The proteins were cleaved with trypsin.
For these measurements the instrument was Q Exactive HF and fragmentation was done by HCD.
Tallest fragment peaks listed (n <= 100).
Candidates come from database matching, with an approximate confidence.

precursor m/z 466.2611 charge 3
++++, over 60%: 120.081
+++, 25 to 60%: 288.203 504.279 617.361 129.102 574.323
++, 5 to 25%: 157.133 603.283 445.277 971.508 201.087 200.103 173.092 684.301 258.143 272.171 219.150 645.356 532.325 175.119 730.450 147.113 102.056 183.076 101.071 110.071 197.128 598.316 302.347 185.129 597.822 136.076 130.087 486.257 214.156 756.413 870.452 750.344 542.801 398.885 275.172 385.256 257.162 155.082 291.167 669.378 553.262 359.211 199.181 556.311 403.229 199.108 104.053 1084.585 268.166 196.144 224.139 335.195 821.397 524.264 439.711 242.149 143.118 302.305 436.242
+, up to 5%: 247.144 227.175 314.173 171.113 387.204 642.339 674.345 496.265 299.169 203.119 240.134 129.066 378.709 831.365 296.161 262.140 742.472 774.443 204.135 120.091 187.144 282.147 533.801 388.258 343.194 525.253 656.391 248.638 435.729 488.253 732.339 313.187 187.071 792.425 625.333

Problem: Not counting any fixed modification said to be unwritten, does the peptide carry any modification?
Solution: Modifications to report: none.

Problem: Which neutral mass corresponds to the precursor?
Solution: 1395.761 Da, which is the difference m/z − 1.00728 multiplied by 3.

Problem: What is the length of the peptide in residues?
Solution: Residue count: 12.

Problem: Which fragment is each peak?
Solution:
m/z 101.071: imm(Q)
m/z 110.071: imm(H)
m/z 120.081: imm(F)
m/z 157.133: a2
m/z 175.119: y1
m/z 185.129: b2
m/z 272.171: y2
m/z 296.161: b3-NH3
m/z 313.187: b3
m/z 335.195: y5 2+
m/z 378.709: y6 2+
m/z 385.256: y3
m/z 435.729: y7 2+
m/z 486.257: y8 2+
m/z 532.325: y4
m/z 533.801: y9-H2O 2+
m/z 542.801: y9 2+
m/z 597.822: y10-H2O 2+
m/z 598.316: y10-NH3 2+
m/z 642.339: y11 2+
m/z 669.378: y5
m/z 756.413: y6
m/z 870.452: y7
m/z 971.508: y8
m/z 1084.585: y9

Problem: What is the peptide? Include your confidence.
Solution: IAQITNSHFIPR (0.99)
Probably mixed in: KMVEDFAEGLQK/3 at m/z 465.57, with y1 147.113, y2 275.172, b3 359.211, y3 388.258, y4 445.277, b4 488.253, y5 574.323, b5 603.283, y6 645.356, b6 750.344, y7 792.425